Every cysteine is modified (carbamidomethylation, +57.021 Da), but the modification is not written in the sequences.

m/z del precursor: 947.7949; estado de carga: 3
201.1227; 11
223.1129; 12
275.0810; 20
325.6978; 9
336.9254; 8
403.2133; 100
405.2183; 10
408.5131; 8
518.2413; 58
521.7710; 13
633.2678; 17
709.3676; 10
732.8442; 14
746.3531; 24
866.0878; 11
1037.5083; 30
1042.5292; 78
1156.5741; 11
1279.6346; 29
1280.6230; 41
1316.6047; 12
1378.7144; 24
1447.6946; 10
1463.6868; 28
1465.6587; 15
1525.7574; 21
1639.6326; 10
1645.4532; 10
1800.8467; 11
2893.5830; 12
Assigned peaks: 403.2133 (y3); 518.2413 (y4); 633.2678 (y5); 746.3531 (y6); 1042.5292 (y9); 521.7710 (y9²⁺); 1156.5741 (y10); 1316.6047 (y11); 1463.6868 (y12); 709.3676 (b5); 1037.5083 (b8); 1279.6346 (b10); 1378.7144 (b11); 1525.7574 (b12); 275.0810 (int. CN)
ID: LREFYQAEIEVFCNPAKLDDMPR, 99%
Mods: only the fixed ones; Chemical formula: C126H193N33O38S2; Explained intensity: 71%; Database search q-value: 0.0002; Measured neutral mass: 2840.363 Da

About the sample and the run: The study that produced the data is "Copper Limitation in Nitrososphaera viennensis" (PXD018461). Material from Nitrososphaera viennensis EN76 was analysed. Recorded for this sample: strain: EN76; material: cells; treatment: copper limitation (TETA chelator); time: 13 days; extract: TRIzol protein extract. The peptides come from proteins digested with trypsin. The spectra were recorded on Q Exactive Plus. The software merged each recognised isotope cluster into one peak at charge 1.